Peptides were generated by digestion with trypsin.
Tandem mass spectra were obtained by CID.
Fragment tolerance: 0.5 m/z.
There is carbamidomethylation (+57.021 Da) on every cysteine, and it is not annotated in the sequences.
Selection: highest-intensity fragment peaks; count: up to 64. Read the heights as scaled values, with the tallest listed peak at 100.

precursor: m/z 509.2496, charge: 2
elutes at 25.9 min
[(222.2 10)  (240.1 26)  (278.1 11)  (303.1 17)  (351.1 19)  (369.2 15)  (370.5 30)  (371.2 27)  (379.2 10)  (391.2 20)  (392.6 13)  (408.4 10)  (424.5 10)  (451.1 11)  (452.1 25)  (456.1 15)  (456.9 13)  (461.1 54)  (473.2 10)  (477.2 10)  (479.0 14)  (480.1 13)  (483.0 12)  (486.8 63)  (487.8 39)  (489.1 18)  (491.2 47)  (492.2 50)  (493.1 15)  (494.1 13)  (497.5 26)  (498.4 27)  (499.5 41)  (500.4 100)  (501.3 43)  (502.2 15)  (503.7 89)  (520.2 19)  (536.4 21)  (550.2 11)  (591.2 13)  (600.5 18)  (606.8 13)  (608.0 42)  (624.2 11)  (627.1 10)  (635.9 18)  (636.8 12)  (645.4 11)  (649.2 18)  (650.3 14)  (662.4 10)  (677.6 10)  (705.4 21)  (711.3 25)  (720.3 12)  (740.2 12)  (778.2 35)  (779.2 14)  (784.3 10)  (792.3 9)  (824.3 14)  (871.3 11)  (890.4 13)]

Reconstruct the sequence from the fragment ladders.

Precursor m/z = 509.2496, charge = 2+, neutral mass = 1016.485 Da.

The y ladder begins at 19.018 (water plus a proton) and is read from the C-terminus:
y2 278.1: +259.1 = a gap consistent with C(+57.02) + V, or K/Q + M
y3 391.2: +113.1 = L/I
y4 520.2: +129.0 = E
y5 649.2: +129.0 = E
y6 778.2: +129.0 = E
Subtracting the last y ion from MH+: 239.3 = a stretch of undetermined residues

b series from the N-terminal end, starting value H+ (1.007):
b(n) 240.1: +239.1 = a stretch of undetermined residues
b(n) 369.2: +129.1 = E
b(n) 498.4: +129.2 = E
b(n) 627.1: +128.7 = E
b(n) 740.2: +113.1 = L/I
b(n) 871.3: +131.1 = M
Last b -> MH+ - H2O (whole peptide): 128.2 = K/Q

Sequence with mass gaps: <gap 239.1>EEELM(K/Q). L = Leu or Ile.

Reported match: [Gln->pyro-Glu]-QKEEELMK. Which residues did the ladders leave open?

Gap 239.1 -> [Gln->pyro-Glu]-QK (239.127)
Calculated mass 1016.485 Da; observed 1016.485 Da.

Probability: 99%
Identified fragments:
222.2  b2-H2O
240.1  b2
278.1  y2
351.1  b3-H2O
369.2  b3
391.2  y3
498.4  b4
500.4  precursor-H2O++
520.2  y4
627.1  b5
649.2  y5
740.2  b6
778.2  y6
779.2  y6 isotope
871.3  b7